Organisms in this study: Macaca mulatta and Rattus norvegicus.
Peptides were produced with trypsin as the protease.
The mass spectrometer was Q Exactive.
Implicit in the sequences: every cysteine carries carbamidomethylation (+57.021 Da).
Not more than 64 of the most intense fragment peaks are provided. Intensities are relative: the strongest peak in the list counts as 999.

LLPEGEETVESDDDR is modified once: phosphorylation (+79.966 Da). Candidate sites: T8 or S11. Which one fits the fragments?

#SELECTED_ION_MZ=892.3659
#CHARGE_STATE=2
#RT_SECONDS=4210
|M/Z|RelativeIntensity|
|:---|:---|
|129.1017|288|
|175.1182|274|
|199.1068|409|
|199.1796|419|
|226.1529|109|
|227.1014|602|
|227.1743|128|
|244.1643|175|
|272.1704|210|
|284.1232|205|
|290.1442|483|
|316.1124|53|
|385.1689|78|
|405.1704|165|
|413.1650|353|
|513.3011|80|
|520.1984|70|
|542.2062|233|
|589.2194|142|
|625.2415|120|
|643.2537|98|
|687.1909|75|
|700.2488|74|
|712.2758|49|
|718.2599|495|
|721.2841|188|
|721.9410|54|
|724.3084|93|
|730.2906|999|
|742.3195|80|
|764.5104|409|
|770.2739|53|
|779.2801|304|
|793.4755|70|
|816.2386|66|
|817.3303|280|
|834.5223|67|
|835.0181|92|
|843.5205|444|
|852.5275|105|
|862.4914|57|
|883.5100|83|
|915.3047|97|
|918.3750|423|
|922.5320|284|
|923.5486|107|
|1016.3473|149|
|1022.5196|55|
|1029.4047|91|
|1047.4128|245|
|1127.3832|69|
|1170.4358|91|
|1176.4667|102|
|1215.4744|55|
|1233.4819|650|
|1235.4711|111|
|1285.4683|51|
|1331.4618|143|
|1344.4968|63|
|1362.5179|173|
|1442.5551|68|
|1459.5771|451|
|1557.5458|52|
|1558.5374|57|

It is on S11, making the peptide LLPEGEETVES(+79.97)DDDR. Modification at S11 explains y5 at 687.1909, y6 at 816.2386 and y7 at 915.3047; modification at T8 does not.

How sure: confident, 99%
Annotation: 175.1182 y1; 199.1068 internal PE-CO; 199.1796 a2; 227.1014 internal PE; 227.1743 b2; 284.1232 internal PEG; 290.1442 y2; 316.1124 internal EGE; 405.1704 y3; 413.1650 internal PEGE; 520.1984 y4; 542.2062 internal PEGEE; 589.2194 y5-H3PO4; 643.2537 internal PEGEET; 687.1909 y5; 718.2599 y6-H3PO4; 730.2906 y13-H3PO4++; 770.2739 y13-H2O++; 779.2801 y13++; 816.2386 y6; 817.3303 y7-H3PO4; 915.3047 y7; 918.3750 y8-H3PO4; 1016.3473 y8; 1047.4128 y9-H3PO4; 1127.3832 y9-H2O; 1176.4667 y10-H3PO4; 1233.4819 y11-H3PO4; 1331.4618 y11; 1362.5179 y12-H3PO4; 1459.5771 y13-H3PO4; 1557.5458 y13; 1558.5374 y13 isotope